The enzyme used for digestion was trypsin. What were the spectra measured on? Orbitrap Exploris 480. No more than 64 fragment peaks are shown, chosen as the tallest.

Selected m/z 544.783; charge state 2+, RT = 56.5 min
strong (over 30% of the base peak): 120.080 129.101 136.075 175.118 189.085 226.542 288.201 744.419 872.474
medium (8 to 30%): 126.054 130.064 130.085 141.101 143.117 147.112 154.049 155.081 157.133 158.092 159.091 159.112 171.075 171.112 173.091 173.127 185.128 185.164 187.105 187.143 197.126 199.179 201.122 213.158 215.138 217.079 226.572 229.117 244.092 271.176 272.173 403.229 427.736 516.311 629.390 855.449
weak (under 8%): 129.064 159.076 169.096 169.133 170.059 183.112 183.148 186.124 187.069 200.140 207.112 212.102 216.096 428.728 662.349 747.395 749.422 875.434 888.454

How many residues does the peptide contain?
The peptide is 9 residues long.

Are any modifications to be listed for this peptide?
No reportable modification.

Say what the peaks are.
y1	175.12
y2	288.20
y3	403.23
y4	516.31
y5	629.39
y6	744.42
y7	872.47
b2	217.08
y1-NH3	158.09
y2-NH3	271.18
y7-NH3	855.45
y7-H2O^2	427.74
a2	189.09

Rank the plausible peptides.
SEQDLLDIR (confidence 0.99)

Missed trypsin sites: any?
It has none.

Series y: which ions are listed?
y1, y2, y3, y4, y5, y6 and y7.